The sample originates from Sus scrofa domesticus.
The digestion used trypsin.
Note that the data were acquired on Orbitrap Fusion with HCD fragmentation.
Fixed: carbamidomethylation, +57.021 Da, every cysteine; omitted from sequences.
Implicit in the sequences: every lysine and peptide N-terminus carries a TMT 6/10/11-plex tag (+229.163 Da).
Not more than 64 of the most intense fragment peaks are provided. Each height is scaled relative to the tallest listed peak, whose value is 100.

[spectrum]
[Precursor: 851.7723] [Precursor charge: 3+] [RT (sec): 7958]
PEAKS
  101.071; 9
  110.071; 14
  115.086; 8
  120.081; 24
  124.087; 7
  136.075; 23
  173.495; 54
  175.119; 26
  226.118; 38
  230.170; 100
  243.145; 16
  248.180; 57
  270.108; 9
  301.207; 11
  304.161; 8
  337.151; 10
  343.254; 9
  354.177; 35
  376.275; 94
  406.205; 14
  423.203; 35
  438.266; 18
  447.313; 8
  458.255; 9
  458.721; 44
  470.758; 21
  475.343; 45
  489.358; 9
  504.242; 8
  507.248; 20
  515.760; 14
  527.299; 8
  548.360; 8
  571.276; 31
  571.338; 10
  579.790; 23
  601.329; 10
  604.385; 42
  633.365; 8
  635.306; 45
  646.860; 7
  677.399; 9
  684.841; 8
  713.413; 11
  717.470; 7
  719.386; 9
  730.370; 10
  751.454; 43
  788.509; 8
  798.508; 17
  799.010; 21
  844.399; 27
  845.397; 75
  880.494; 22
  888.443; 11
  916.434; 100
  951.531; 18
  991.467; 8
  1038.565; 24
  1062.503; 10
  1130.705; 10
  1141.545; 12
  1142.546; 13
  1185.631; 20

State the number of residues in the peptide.
Residues: 18.

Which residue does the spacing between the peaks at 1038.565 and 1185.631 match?
The interval measures 147.066 and matches phenylalanine (F), residue mass 147.068.

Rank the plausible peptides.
{"AHYEDAPQQVFSAEFEVK": "firm"}

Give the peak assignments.
mz,ion
101.071,Imm-Q
110.071,Imm-H
120.081,Imm-F
136.075,Imm-Y
226.118,internal PQ
230.170,tag ion
301.207,b1+
354.177,internal PQQ
376.275,y1+
423.203,b5++
438.266,b2+
458.721,b6++
475.343,y2+
507.248,b7++
571.276,b8++
601.329,b3+
604.385,y3+
635.306,b9++
684.841,b10++
730.370,b4+
751.454,y4+
845.397,b5+
880.494,y5+
888.443,a6+
916.434,b6+
951.531,y6+
1038.565,y7+
1141.545,b8+
1142.546,b8+ isotope
1185.631,y8+

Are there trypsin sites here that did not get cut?
Missed sites: 0.

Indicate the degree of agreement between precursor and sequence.
Calculated m/z: 851.7724; error: -0.1 ppm.